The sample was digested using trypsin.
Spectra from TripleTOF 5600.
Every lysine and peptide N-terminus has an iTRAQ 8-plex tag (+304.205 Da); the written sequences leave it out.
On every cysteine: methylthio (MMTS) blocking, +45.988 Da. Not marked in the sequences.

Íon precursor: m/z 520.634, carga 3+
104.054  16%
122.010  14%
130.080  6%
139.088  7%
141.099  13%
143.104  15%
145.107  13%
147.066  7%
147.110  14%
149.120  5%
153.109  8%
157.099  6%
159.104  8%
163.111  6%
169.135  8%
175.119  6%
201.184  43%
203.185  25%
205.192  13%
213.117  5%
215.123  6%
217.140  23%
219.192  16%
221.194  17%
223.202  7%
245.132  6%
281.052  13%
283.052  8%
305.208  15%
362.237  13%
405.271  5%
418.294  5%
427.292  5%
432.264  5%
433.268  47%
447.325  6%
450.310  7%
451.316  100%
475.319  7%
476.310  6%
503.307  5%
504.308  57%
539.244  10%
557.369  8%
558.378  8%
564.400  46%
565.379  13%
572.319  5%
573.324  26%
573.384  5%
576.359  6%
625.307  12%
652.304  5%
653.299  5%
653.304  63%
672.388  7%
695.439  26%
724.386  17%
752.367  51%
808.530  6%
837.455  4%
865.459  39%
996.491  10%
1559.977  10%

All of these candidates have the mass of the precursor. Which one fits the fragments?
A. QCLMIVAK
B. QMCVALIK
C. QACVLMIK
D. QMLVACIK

Best fit: C
The number of matched b and y ions is 2 for A, 4 for B, 10 for C and 4 for D.

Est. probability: 0.99
Peak labels: 104.054 = imm. M, 245.132 = int(LM), 405.271 = a1, 433.268 = b1, 451.316 = y1, 476.310 = a2, 504.308 = b2, 564.400 = y2, 625.307 = a3, 653.304 = b3, 695.439 = y3, 752.367 = b4, 808.530 = y4, 837.455 = a5, 865.459 = b5, 996.491 = b6